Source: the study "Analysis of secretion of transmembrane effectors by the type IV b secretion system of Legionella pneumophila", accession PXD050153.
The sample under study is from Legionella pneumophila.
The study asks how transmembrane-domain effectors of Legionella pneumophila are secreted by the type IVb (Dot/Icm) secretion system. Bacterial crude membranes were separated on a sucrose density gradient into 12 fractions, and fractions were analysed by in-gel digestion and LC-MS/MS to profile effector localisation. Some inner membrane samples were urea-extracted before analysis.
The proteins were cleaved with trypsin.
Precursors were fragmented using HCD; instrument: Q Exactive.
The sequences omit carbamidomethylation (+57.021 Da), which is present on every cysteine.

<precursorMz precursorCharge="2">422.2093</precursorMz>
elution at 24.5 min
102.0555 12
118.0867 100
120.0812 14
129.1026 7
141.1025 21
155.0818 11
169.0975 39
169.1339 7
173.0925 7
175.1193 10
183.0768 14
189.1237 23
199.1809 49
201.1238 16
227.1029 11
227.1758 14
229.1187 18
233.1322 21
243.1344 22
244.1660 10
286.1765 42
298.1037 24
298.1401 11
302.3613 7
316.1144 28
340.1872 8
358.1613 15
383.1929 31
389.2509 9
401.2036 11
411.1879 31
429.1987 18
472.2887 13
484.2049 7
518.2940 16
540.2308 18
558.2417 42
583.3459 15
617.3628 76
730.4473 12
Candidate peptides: {"EADLEPAV": "99%"}
PTMs: none
Molecular formula: C36H58N8O15
Cleavages seen: 5 of 7
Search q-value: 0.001
Measured neutral mass: 842.404 Da
Fragment assignments:
ion	m/z
a1	102.06
y1	118.09
PA-CO internal	141.10
PA internal	169.10
a2	173.09
b2-H2O	183.08
y2	189.12
DL-CO internal	201.12
EP internal	227.10
DL internal	229.12
LE internal	243.13
y3	286.18
b3-H2O	298.10
EPA internal	298.14
b3	316.11
LEP internal	340.19
DLE internal	358.16
a4	401.20
b4-H2O	411.19
b4	429.20
b5-H2O	540.23
b5	558.24